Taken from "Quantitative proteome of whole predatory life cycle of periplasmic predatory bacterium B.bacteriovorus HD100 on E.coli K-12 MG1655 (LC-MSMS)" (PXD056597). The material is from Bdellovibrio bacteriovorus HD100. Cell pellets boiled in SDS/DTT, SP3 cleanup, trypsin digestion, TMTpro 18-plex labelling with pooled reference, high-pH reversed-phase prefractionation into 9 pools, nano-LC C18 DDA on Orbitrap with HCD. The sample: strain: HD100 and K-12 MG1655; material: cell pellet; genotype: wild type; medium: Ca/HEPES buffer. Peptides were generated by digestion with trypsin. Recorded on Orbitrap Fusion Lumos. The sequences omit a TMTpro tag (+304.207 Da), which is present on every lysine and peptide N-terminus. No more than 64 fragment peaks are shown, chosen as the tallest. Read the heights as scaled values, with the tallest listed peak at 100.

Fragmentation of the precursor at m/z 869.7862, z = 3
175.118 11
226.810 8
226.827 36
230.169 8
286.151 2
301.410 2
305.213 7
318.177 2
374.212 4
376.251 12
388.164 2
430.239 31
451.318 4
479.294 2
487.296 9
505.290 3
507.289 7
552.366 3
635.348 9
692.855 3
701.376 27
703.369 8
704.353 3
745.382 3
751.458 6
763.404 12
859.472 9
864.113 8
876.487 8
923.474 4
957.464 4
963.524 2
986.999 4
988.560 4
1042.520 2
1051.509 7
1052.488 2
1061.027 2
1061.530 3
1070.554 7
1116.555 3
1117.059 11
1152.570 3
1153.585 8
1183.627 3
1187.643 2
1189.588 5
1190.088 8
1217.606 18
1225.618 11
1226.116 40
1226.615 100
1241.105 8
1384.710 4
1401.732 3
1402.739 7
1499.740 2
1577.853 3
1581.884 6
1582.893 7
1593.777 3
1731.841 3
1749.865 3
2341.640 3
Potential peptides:
  AMQQLSQDNSIIDRSELAQR (confidence 99%)
Mods: only the fixed ones
Chemical formula: C101[13C]7H184N32[15N]2O38S
Calculated mass: 2606.3407 Da
Mass error: -1.5 ppm
Backbone bonds with an ion: 12 of 19
From protein: Uncharacterized protein (Bd0401, Q6MQQ9)
Location: 502-521
Ions assigned: y(7)^2 (430.24); y(12)^2 (701.38); b(1) (376.25); b(4) (763.40); y(1) (175.12); y(4) (487.30); y(7) (859.47); b(3) (635.35); b(5) (876.49); p-NH3^3 (864.11); y(6) (703.37); b(2) (507.29); y(9)-NH3 (1070.55); tag ion (305.21); b(8)-NH3 (1189.59); y(8)-NH3 (957.46); y(17)^2 (987.00); y(3) (374.21); y(12)-NH3 (1384.71); b(16)^2 iso1 (1061.53); y(12) (1401.73); y(19)^2 (1116.56); y(12)-NH3^2 (692.86); y(10)-NH3 (1183.63); y(15) (1731.84); y(13)-NH3 (1499.74); y(18)-NH3^2 (1042.52); b(6) (963.52); y(2)-NH3 (286.15); a(2) (479.29); int MQQ (388.16); b(16)^2 (1061.03)